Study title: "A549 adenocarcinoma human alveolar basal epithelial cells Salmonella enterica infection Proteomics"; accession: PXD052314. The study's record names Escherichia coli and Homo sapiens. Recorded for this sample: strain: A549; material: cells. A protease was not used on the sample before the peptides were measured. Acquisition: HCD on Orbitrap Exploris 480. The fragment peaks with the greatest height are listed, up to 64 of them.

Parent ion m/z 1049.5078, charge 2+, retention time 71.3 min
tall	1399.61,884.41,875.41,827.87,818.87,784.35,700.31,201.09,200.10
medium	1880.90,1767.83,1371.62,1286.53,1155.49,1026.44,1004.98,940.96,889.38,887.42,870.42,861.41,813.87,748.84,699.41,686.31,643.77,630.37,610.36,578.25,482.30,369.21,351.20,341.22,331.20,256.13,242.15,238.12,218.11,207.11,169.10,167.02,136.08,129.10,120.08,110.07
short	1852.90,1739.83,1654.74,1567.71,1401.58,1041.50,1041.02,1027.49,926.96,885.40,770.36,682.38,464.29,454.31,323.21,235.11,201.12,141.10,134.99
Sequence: SFYDGYRHEMLPASLIQA
Assignment confidence: 99%
Close rivals: nothing close
Monoisotopic mass: 2096.9990 Da | Mass error: +1.0 ppm | Explained intensity: 85% | Backbone bonds with an ion: 12 of 17 | Source protein: 6-phosphogluconate dehydrogenase, decarboxylating (PGD, P52209) | Position in protein: 428-445 | Species: Homo sapiens | Measured neutral mass: 2097.001 Da | Order not shown by the fragments: S1-F2, Y3-R7
Fragment ions: 818.87 = b(14)-18^2+, 1399.61 = b(11), 827.87 = b(14)^2+, 700.31 = b(11)^2+, 875.41 = b(15)-18^2+, 784.35 = b(13)^2+, 200.10 = y(2)-18, 884.41 = b(15)^2+, 201.09 = y(2)-17, 218.11 = y(2), 699.41 = y(7), 369.21 = int LPAS, 643.77 = b(10)^2+, 1371.62 = a(11), 256.13 = int PAS, 238.12 = int PAS-18, 482.30 = int PASLI, 242.15 = int IQ, 1286.53 = b(10), 940.96 = b(16)^2+, 136.08 = immonium Y, 1155.49 = b(9), 748.84 = b(12)^2+, 610.36 = int PASLIQ, 207.11 = a(2), 331.20 = y(3), 110.07 = immonium H, 1004.98 = b(17)^2+, 578.25 = b(9)^2+, 1767.83 = b(15), 120.08 = immonium F, 889.38 = b(7), 169.10 = int PA, 1026.44 = b(8), 1880.90 = b(16), 235.11 = b(2), 1567.71 = b(13), 1739.83 = a(15), 201.12 = int SL, 1852.90 = a(16), 1654.74 = b(14), 141.10 = int PA-28, 682.38 = y(7)-17